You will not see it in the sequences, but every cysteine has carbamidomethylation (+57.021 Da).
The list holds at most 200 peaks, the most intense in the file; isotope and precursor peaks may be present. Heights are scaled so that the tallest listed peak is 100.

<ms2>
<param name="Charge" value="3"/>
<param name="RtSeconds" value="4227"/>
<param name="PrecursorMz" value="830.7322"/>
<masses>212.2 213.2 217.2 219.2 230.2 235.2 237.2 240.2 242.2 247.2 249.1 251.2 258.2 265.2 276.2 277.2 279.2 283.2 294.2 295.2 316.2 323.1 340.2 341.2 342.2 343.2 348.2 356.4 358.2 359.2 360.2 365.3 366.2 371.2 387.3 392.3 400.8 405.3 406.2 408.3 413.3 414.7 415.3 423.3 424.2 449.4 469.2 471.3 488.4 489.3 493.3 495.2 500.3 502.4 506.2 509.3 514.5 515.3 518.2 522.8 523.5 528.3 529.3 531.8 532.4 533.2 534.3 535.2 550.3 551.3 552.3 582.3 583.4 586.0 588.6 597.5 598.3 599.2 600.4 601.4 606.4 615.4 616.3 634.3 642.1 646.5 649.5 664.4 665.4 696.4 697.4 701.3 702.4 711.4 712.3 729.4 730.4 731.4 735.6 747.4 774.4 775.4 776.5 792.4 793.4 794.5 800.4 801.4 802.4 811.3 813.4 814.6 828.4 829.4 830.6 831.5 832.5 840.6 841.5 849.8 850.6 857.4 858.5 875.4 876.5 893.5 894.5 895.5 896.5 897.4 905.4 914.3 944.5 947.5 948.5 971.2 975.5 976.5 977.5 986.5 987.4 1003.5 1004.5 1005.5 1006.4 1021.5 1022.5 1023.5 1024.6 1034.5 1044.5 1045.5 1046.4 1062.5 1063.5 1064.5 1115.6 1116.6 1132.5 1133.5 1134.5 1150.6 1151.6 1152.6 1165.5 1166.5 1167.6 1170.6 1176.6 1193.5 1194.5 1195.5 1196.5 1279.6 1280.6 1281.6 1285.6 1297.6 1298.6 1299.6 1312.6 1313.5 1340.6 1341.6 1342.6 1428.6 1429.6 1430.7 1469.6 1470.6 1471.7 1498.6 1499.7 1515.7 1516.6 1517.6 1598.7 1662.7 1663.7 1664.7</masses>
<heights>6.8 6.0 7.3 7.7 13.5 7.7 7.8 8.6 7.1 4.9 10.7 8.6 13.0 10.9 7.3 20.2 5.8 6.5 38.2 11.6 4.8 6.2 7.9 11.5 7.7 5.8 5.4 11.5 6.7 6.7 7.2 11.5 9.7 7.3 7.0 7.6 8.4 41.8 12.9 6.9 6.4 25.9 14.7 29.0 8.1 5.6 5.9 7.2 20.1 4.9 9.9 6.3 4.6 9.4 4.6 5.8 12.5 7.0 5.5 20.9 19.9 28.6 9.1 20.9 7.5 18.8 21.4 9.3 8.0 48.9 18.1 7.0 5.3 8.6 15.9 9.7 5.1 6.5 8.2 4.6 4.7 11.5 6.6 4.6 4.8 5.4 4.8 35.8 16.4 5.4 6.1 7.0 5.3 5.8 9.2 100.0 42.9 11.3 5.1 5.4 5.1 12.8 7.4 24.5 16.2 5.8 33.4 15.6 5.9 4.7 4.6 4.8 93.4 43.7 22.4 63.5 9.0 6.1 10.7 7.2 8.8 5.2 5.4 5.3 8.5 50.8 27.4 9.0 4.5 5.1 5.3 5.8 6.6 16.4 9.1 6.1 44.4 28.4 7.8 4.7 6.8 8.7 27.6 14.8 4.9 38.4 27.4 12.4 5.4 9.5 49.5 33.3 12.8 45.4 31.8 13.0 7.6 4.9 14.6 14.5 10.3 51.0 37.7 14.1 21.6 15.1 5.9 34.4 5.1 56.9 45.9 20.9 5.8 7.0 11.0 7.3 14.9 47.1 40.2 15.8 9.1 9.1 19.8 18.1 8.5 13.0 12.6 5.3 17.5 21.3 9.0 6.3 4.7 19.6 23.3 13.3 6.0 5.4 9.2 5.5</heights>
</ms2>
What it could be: {"RAGGAN(+0.98)SNVFSMFEQTQIQEFK": 0.85, "RAGGANSN(+0.98)VFSMFEQTQIQEFK": 0.05}
Same sequence; the site is what is uncertain.
Elemental formula: C108H164N30O36S; Bonds covered: 16 of 21; Residues the ladder does not order: R1-A5, F21-K22
Assigned peaks (top candidate): y(2)-NH3 277.2; y(2) 294.2; b(8)++ 365.3; y(3)-H2O 405.3; b(5) 413.3; b(9)++ 414.7; y(3) 423.3; y(3) 13C 424.2; b(10)++ 488.4; b(11)-H2O++ 522.8; b(6) 528.3; b(6) 13C 529.3; b(11)++ 531.8; y(4)-NH3 534.3; y(4)-NH3 13C 535.2; y(4) 551.3; y(4) 13C 552.3; b(12)++ 597.5; b(7) 615.4; y(5) 664.4; y(5) 13C 665.4; b(8)-NH3 712.3; b(8) 729.4; b(8) 13C 730.4; y(6)-H2O 774.4; y(6)-NH3 775.4; y(6)-NH3 13C 776.5; y(6) 792.4; y(6) 13C 793.4; a(9) 800.4; b(9)-NH3 811.3; b(9) 828.4; b(9) 13C 829.4; y(7)-NH3 876.5; y(7) 893.5; y(7) 13C 894.5; a(10) 947.5; b(10) 975.5; b(10) 13C 976.5; y(8) 1021.5; y(8) 13C 1022.5; b(19)++ 1034.5; b(11)-H2O 1044.5; b(11)-H2O 13C 1045.5; b(11) 1062.5; b(11) 13C 1063.5; y(9) 1150.6; y(9) 13C 1151.6; b(12) 1193.5; b(12) 13C 1194.5; y(10) 1297.6; y(10) 13C 1298.6; b(13) 1340.6; b(13) 13C 1341.6; b(14) 1469.6; y(12) 1515.7

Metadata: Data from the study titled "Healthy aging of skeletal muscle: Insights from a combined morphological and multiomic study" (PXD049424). Species of origin: Homo sapiens. The sample: material: skeletal muscle biopsy; clinical group: healthy (no neuromuscular disorder); extract: whole tissue protein lysate, tryptic digest. The peptides result from digestion with trypsin. MS instrument: Orbitrap Fusion Lumos | fragmentation: HCD. Expect fragment mass errors of up to 0.5 m/z.